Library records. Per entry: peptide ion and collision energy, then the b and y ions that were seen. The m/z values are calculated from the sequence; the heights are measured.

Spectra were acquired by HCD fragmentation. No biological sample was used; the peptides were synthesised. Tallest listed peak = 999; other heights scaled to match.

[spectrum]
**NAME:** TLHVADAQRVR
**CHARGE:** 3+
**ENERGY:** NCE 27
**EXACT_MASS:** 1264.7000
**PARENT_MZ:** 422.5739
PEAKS
175.119=50 y1
215.139=50 b2
315.196=387 y5^2+
352.198=137 b3
372.709=25 y6^2+
408.228=287 y7^2+
451.266=25 b4
457.762=662 y8^2+
526.291=999 y9^2+
582.833=37 y10^2+
629.384=25 y5
637.330=25 b6
815.448=25 y7

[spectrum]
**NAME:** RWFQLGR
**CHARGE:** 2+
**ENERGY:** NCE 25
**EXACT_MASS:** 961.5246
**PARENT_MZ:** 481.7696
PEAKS
175.119=509 y1
232.140=40 y2
309.661=40 b4^2+
343.188=40 b2
345.224=40 y3
490.256=110 b3
618.315=350 b4
620.352=220 y5
731.399=330 b5
788.420=579 b6
806.431=999 y6

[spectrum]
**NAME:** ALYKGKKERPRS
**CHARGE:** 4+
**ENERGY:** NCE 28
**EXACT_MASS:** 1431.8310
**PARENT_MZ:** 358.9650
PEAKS
106.050=20 y1
185.128=50 b2
258.156=20 y4^2+
322.677=30 y5^2+
359.204=240 y3
362.556=150 y9^3+
386.725=60 y6^2+
416.911=999 y10^3+
450.772=30 y7^2+
454.605=480 y11^3+
479.283=899 y8^2+
515.305=10 y4
543.331=559 y9^2+
624.862=160 y10^2+

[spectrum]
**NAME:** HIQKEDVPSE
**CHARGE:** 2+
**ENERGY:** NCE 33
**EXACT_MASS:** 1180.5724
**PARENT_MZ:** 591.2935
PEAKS
148.060=40 y1
235.092=190 y2
251.150=200 b2
332.145=999 y3
376.190=50 b6^2+
379.209=60 b3
425.725=60 b7^2+
431.214=40 y4
474.251=80 b8^2+
507.304=30 b4
517.767=50 b9^2+
636.346=30 b5
751.373=190 b6
803.378=20 y7
850.442=430 b7
931.437=40 y8
1044.521=30 y9

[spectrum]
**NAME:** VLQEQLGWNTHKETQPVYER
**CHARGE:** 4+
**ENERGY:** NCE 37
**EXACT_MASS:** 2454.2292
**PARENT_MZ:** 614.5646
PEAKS
175.119=230 y1
213.160=180 b2
304.162=50 y2
332.177=150 y5^2+
341.218=70 b3
467.225=420 y3
470.261=30 b4
563.278=20 y13^3+
566.293=170 y4
575.299=70 y9^2+
582.285=30 y14^3+
598.320=60 b5
643.828=140 y10^2+
663.346=999 y5
694.352=80 y11^2+
751.373=110 y12^2+
791.405=90 y6
844.413=40 y13^2+
872.924=370 y14^2+
892.452=250 y7
929.466=160 y15^2+
993.495=30 y16^2+
1021.495=320 y8
1058.016=60 y17^2+
1149.590=230 y9
1286.649=80 y10
1387.696=30 y11
1501.739=20 y12

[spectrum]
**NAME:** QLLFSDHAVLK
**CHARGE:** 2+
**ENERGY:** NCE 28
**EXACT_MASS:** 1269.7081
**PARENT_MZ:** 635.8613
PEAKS
147.113=270 y1
242.150=579 b2
260.197=320 y2
355.234=360 b3
359.265=90 y3
385.214=40 y7^2+
430.302=100 y4
456.732=10 b8^2+
458.748=270 y8^2+
502.302=30 b4
506.267=30 b9^2+
515.290=270 y9^2+
562.809=10 b10^2+
567.361=260 y5
571.832=100 y10^2+
682.388=150 y6
769.420=659 y7
912.457=40 b8
916.489=999 y8
1011.526=110 b9
1029.573=929 y9
1124.610=70 b10
1142.657=70 y10

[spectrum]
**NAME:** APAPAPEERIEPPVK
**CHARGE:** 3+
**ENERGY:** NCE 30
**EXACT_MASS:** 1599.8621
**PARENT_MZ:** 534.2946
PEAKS
147.113=50 y1
169.097=360 b2
240.134=110 b3
343.234=20 y3
440.287=150 y4
484.282=50 y8^2+
581.299=10 b11^2+
597.330=280 y10^2+
629.825=10 b12^2+
632.848=110 y11^2+
681.375=999 y12^2+
716.893=440 y13^2+
765.420=50 y14^2+
1193.652=40 y10
1264.690=10 y11

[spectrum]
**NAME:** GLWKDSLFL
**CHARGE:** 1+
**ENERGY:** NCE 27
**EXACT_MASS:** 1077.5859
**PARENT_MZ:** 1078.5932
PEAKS
357.192=170 b3
485.287=100 b4
600.314=330 b5
687.346=320 b6
722.408=300 y6
800.430=999 b7
908.488=220 y7
947.499=929 b8

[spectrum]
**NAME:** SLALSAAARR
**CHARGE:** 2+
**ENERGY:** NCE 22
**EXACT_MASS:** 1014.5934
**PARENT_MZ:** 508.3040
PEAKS
175.119=999 y1
201.123=500 b2
272.160=749 b3
372.727=260 y7^2+
385.245=250 b4
402.257=150 y3
408.246=529 y8^2+
472.277=130 b5
473.294=260 y4
544.331=350 y5
631.363=470 y6
841.489=759 b9

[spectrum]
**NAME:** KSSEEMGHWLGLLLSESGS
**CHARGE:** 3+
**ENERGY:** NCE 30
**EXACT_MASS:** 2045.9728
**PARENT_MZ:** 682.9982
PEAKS
106.050=200 y1
163.071=220 y2
216.134=20 b2
250.103=150 y3
379.146=30 y4
443.690=60 b8^2+
466.178=60 y5
536.729=120 b9^2+
561.251=40 b5
579.262=60 y6
593.271=120 b10^2+
621.782=300 b11^2+
678.324=789 b12^2+
692.292=20 b6
734.866=999 b13^2+
749.313=10 b7
791.408=519 b14^2+
834.924=190 b15^2+
886.372=90 b8
899.446=130 b16^2+
942.962=80 b17^2+
971.472=40 b18^2+
1072.452=20 b9
1185.536=40 b10
1355.641=20 b12